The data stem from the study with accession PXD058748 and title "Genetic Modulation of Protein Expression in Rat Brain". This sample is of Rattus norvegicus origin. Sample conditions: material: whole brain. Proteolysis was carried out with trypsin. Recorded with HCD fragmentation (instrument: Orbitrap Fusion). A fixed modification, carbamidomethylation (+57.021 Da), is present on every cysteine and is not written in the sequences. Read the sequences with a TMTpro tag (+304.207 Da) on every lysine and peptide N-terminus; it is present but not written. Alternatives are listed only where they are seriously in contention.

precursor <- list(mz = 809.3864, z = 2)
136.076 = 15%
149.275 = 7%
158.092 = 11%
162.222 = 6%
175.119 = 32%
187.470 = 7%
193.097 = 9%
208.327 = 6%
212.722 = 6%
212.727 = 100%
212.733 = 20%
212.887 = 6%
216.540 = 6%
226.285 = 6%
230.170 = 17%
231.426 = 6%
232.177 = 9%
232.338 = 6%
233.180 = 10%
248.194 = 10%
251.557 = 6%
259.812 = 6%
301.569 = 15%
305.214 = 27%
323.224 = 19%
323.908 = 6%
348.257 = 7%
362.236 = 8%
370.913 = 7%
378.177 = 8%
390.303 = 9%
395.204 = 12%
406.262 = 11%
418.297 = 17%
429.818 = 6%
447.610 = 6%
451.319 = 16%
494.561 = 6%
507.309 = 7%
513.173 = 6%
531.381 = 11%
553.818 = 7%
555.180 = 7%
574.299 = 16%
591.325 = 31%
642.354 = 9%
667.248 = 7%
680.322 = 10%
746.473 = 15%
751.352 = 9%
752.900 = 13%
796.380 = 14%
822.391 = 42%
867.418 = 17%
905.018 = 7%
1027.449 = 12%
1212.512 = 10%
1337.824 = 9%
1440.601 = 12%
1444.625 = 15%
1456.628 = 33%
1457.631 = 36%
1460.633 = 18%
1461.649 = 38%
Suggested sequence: TTCEACPVGYR (confidence 0.99)
Mods: only the fixed ones
Monoisotopic mass: 1616.7612 Da
Precursor mass error: -1.8 ppm
Bonds covered: 7 of 10
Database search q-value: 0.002
Observed mass: 1616.758 Da
Peak annotations: 136.076 (imm(Y)); 158.092 (y1-NH3); 175.119 (y1); 305.214 (whole tag); 378.177 (y3-NH3); 395.204 (y3); 406.262 (b1); 507.309 (b2); 574.299 (y5-NH3); 591.325 (y5); 751.352 (y6); 796.380 (b4); 822.391 (y7); 867.418 (b5); 1027.449 (b6); 1212.512 (y10)